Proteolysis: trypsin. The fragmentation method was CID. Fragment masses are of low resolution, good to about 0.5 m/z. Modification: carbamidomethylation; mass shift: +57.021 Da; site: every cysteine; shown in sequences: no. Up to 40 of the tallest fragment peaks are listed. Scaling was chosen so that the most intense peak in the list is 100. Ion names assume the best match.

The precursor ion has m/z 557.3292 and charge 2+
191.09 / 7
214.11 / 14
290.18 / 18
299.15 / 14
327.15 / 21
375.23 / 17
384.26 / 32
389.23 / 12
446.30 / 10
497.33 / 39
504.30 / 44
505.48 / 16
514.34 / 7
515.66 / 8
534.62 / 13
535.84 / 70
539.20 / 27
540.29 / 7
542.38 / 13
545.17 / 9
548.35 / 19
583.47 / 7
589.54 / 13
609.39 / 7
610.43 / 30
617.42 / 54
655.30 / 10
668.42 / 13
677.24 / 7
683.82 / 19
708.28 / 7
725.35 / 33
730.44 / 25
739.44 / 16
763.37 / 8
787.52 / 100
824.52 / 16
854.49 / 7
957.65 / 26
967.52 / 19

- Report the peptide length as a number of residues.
  It contains 10 residues.

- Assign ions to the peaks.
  {"214.11": "b2", "299.15": "a3", "327.15": "b3", "375.23": "y3", "384.26": "b4", "497.33": "b5", "504.30": "y4", "505.48": "y4 isotope", "548.35": "p-H2O^2+", "610.43": "b6", "617.42": "y5", "730.44": "y6", "739.44": "b7", "787.52": "y7", "854.49": "b8", "957.65": "y9", "967.52": "b9"}

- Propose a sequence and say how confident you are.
  (carb)-LGLGLIEDIK, 90%

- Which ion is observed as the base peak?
  m/z 787.52 is labelled y7, which refers to the last 7 residues (GLIEDIK), charge 1+.

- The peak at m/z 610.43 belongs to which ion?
  The peak at m/z 610.43 belongs to b6, i.e. the first 6 residues (LGLGLI), charge 1+.

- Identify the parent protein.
  Phosphopentomutase (drm, P46353), residues 54 to 63.